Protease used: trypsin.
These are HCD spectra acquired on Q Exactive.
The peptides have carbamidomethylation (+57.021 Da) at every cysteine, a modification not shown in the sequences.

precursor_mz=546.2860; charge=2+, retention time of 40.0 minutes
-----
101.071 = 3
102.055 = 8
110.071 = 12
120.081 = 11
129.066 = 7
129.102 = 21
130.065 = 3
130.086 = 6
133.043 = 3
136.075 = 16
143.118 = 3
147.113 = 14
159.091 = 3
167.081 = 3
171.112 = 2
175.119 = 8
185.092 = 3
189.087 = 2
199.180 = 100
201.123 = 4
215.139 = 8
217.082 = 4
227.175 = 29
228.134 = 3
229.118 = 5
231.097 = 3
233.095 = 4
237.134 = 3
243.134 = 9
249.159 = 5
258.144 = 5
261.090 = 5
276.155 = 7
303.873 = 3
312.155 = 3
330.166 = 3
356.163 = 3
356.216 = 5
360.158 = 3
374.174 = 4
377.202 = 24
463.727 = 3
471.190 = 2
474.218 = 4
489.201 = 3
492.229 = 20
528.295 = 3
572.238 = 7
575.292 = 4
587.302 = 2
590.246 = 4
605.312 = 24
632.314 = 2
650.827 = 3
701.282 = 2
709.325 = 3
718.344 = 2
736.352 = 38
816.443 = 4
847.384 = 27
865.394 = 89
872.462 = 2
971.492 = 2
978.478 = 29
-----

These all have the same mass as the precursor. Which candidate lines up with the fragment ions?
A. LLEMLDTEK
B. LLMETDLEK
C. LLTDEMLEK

A
How many b and y ions match? 10 for A, 6 for B and 5 for C.

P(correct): 99%
Marked peaks: E immonium 102.055, y1-H2O 129.102, y1-NH3 130.086, y1 147.113, internal DT-CO 189.087, a2 199.180, internal LD-CO 201.123, internal LE-CO 215.139, internal DT 217.082, b2 227.175, internal LD 229.118, internal TE 231.097, internal EM-CO 233.095, internal LE 243.134, y2-H2O 258.144, internal EM 261.090, y2 276.155, internal LDT-H2O 312.155, internal LDT 330.166, internal LEM-H2O 356.163, b3 356.216, internal MLD 360.158, internal LEM 374.174, y3 377.202, y4-H2O 474.218, internal EMLD 489.201, y4 492.229, y5-H2O 587.302, y5 605.312, y6-H2O 718.344, y6 736.352, y7-H2O 847.384, y7 865.394, y8 978.478